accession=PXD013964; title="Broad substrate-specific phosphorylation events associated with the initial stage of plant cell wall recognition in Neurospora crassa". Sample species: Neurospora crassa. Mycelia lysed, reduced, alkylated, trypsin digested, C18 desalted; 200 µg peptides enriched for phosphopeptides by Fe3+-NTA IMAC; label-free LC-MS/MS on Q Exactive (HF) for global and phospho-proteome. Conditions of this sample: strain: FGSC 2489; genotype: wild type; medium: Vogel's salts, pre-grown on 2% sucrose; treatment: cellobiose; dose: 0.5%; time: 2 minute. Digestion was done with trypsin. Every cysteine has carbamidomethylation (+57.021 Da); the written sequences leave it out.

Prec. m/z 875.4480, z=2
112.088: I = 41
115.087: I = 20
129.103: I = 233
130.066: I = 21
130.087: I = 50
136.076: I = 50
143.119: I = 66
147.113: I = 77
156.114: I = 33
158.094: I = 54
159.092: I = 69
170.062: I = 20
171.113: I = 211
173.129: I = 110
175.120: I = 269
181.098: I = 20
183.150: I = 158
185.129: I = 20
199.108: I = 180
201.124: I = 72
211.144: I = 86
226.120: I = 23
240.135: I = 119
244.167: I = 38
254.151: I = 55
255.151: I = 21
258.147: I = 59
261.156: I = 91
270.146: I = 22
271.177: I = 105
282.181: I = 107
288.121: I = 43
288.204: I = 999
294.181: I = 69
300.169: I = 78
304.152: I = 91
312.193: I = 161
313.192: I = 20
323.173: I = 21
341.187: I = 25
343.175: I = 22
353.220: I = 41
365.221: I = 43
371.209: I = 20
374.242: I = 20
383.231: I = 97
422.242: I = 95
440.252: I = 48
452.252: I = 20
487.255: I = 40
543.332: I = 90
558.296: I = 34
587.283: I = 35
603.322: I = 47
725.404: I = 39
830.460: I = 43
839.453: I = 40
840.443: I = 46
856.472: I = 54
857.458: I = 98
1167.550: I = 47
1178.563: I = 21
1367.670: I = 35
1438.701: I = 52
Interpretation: TPIASLDEYKEEINK
Conf.: 0.99
Modified residues: none
Molecular formula: C77H124N18O28
Precursor error: -1.0 ppm
Cleavages seen: 7 of 14
Organism: Neurospora crassa
Neutral mass: 1748.881 Da
Residues whose order the peaks leave open: T1-P2, S5-L6, D7-E12
What each peak is: {"y(1)-18": 129.103, "y(1)-17": 130.087, "immonium Y": 136.076, "y(1)": 147.113, "a(2)": 171.113, "b(2)-18": 181.098, "b(2)": 199.108, "y(2)": 261.156, "PIA internal": 282.181, "b(3)-18": 294.181, "b(3)": 312.193, "b(4)-18": 365.221, "y(3)": 374.242, "b(4)": 383.231, "b(5)-18": 452.252, "y(9)": 1167.550, "y(11)": 1367.670, "y(12)": 1438.701}